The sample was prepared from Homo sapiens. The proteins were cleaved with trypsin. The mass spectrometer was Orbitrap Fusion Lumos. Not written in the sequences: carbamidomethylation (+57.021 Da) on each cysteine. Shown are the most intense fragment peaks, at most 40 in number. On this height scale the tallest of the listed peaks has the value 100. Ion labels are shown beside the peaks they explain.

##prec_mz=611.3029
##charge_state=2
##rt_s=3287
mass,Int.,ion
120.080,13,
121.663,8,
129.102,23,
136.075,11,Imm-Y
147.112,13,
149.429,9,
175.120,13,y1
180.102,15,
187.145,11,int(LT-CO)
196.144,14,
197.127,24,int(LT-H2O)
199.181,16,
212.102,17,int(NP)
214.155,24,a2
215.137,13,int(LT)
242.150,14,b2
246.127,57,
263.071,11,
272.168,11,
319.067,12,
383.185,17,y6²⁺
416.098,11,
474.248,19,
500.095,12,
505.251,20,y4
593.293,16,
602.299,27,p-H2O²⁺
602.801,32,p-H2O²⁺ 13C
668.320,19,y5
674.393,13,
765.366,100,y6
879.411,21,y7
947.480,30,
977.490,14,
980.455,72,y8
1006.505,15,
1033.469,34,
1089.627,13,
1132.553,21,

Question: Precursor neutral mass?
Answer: (m/z − 1.00728) × 2 = 1220.591 Da.

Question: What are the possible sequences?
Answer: QLTNPYGSWR 0.99

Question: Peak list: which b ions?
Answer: b2.

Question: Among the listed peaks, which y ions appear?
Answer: y1, y4, y5, y6, y7 and y8.

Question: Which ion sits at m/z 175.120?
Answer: The peak at m/z 175.120 belongs to y1, i.e. the last residue (R), charge 1+.